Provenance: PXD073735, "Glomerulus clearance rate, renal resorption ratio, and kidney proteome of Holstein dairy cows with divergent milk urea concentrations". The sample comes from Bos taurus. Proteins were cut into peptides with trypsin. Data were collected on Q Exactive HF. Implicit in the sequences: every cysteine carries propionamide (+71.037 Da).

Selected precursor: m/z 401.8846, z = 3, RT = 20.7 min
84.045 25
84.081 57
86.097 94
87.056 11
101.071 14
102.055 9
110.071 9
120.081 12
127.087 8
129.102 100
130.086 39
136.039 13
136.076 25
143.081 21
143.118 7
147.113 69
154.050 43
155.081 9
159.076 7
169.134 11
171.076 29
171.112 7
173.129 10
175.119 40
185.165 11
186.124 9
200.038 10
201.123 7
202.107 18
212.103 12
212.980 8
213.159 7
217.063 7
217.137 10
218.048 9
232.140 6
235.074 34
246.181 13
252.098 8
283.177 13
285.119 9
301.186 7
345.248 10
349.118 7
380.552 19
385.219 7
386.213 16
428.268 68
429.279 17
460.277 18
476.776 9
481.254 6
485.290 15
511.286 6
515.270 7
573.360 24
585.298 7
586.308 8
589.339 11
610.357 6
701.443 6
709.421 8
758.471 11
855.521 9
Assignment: SM(ox)NPGKLDVVK (confidence 99%)
Modifications: oxidation on M2 | Molecular formula: C51H90N14O17S | Theoretical neutral mass: 1202.6329 Da | Precursor mass error: -0.8 ppm | Explained intensity: 59% | Backbone bonds with an ion: 8 of 10 | Observed mass: 1202.632 Da | Order not fixed by the main ion series: S1-M2, G5-K6
Peak annotations: 84.08 (imm(K-NH3)), 86.10 (imm(L/I)), 87.06 (imm(N)), 129.10 (y1-H2O), 130.09 (y1-NH3), 147.11 (y1), 171.08 (b2-CH4SO), 173.13 (y3^2+), 217.06 (b2-H2O), 235.07 (b2), 246.18 (y2), 283.18 (int PGK), 285.12 (b3-CH4SO), 345.25 (y3), 349.12 (b3), 380.55 (parent-CH4SO^3+), 428.27 (y8^2+), 460.28 (y4), 476.78 (y9-NH3^2+), 485.29 (y9^2+), 511.29 (int PGKLD), 573.36 (y5), 610.36 (int PGKLDV), 758.47 (y7), 855.52 (y8)